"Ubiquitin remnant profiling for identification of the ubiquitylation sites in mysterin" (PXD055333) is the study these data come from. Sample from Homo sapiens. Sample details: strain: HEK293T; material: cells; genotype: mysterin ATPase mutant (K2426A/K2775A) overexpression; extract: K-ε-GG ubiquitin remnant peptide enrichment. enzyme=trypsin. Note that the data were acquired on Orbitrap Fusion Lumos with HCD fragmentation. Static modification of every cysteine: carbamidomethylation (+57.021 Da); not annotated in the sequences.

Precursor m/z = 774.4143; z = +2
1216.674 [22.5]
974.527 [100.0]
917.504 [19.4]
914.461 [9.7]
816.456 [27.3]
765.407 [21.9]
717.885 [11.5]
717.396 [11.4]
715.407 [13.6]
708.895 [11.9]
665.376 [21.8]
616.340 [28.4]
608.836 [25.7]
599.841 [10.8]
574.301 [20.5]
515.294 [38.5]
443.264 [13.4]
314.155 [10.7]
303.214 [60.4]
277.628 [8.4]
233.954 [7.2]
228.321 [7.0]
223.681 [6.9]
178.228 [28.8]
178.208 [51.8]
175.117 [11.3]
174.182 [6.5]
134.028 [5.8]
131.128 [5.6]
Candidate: MSLK[GG]GTTVTPDKR
Estimated confidence: 0.99
Modified residues: a diglycine remnant of ubiquitin on K4
Theoretical neutral mass: 1546.8137 Da
Explained intensity: 72%
Backbone bonds with an ion: 11 of 12
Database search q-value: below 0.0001
From protein: Proteasomal ubiquitin receptor ADRM1 (ADRM1, Q16186)
Measured neutral mass: 1546.814 Da
Stretches of unproven order: P10-D11
Fragment matches: y1 175.117 | y2 303.214 | y4 515.294 | y5 616.340 | y6 715.407 | y7 816.456 | y8 917.504 | y9 974.527 | y10 1216.674 | y10 2+ 608.836 | y11 2+ 665.376 | y12 2+ 708.895 | b4 574.301 | b3-H2O 314.155 | prec-H2O 2+ 765.407 | int(SLK[GG]) 443.264